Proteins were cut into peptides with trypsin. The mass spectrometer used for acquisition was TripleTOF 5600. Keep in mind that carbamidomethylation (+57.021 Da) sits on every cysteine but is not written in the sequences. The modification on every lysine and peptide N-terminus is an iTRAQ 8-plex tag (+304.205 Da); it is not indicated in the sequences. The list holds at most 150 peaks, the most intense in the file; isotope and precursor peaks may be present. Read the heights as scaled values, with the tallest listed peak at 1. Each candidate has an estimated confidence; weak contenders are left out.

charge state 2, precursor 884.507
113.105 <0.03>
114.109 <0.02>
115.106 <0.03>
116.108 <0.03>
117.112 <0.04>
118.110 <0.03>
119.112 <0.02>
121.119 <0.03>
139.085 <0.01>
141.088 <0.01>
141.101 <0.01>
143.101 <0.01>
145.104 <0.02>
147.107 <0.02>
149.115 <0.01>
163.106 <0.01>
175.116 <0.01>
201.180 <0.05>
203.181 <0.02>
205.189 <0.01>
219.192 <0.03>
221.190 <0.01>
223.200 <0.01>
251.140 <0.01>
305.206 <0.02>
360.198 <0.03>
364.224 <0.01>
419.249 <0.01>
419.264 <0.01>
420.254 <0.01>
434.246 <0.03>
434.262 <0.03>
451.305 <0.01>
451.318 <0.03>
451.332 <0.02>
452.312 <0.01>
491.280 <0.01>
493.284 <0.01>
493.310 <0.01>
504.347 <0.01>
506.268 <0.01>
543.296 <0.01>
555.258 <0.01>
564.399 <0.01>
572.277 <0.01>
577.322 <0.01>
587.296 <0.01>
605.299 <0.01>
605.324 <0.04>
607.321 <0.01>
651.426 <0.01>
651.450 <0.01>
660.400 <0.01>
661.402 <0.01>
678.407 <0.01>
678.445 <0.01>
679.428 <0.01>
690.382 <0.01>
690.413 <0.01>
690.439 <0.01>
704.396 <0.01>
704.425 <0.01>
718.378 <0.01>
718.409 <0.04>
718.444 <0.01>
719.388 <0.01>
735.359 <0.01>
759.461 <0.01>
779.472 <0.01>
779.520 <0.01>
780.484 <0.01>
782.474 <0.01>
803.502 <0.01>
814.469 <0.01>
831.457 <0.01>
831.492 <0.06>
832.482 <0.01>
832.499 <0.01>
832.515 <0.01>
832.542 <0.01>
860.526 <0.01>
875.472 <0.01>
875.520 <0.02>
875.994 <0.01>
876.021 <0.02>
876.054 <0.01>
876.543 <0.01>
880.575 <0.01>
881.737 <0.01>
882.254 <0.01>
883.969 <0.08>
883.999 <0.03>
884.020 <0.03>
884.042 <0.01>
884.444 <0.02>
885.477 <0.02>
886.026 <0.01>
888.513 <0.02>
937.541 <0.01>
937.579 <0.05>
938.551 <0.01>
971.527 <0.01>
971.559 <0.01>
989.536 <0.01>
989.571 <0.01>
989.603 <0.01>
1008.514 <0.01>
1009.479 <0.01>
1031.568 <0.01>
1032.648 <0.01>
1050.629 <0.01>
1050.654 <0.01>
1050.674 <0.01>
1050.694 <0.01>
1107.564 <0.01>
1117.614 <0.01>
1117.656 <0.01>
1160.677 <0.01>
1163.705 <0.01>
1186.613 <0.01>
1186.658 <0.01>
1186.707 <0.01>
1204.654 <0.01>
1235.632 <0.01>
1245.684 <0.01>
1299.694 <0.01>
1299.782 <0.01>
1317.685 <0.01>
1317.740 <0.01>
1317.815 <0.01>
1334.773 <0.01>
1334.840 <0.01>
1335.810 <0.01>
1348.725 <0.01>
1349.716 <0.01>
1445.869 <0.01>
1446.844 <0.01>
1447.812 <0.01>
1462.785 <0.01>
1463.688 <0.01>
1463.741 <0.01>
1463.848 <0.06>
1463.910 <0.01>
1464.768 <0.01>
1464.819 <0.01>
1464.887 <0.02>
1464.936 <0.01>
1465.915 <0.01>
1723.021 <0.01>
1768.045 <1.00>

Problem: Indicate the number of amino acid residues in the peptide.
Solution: Residues: 11.

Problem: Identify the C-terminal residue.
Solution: It is lysine (K).

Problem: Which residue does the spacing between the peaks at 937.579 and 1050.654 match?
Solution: Gap 113.075: leucine or isoleucine (L/I), residue mass 113.084.

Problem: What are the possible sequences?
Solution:
- EGNLIGTQSLK, almost certain, 99%

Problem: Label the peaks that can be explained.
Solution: 113.105 (tag reporter) | 114.109 (tag reporter) | 115.106 (tag reporter) | 116.108 (tag reporter) | 117.112 (tag reporter) | 118.110 (tag reporter) | 119.112 (tag reporter) | 121.119 (tag reporter) | 434.262 (b1) | 451.318 (y1) | 491.280 (b2) | 564.399 (y2) | 577.322 (a3) | 605.324 (b3) | 651.426 (y3) | 690.413 (a4) | 718.409 (b4) | 814.469 (b5-NH3) | 831.492 (b5) | 832.499 (b5 iso1) | 875.520 (precursor-H2O++) | 876.021 (precursor-H2O++ iso1) | 888.513 (b6) | 937.579 (y6) | 971.559 (b7-H2O) | 989.571 (b7) | 1032.648 (y7-H2O) | 1050.654 (y7) | 1117.614 (b8) | 1186.658 (b9-H2O) | 1204.654 (b9) | 1317.740 (b10) | 1334.773 (y10) | 1768.045 (precursor)
Looks chimeric with: NLQVTATYPDGQR, charge 2, m/z 883.96; its peaks: 360.198 (y3) | 572.277 (y5) | 660.400 (b3) | 1464.768 (b11)